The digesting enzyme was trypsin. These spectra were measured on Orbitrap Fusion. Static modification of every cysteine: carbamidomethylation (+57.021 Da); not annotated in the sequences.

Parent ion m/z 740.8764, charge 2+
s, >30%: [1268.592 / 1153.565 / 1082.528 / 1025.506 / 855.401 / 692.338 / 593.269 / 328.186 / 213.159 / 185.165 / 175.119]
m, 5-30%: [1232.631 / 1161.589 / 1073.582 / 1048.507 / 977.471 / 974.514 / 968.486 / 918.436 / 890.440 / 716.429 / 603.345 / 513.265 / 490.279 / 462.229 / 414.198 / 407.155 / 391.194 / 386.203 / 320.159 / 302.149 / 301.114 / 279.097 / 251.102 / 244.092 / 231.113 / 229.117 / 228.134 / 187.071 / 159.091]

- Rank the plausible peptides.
  VLDAGGLYVMASER [99%]

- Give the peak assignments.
  175.119 is y1; 185.165 is a2; 187.071 is int. DA; 213.159 is b2; 228.134 is int. GGL; 229.117 is int. LD; 244.092 is int. DAG; 301.114 is int. DAGG; 328.186 is b3; 391.194 is y3; 462.229 is y4; 513.265 is b6; 593.269 is y5; 692.338 is y6; 855.401 is y7; 968.486 is y8; 1025.506 is y9; 1082.528 is y10; 1153.565 is y11; 1268.592 is y12
Looks chimeric with: FTALASGEVDMLAR/2 at m/z 740.88, with 320.159 is b3; 490.279 is y4; 890.440 is y8; 977.471 is y9; 1048.507 is y10; 1161.589 is y11; 1232.631 is y12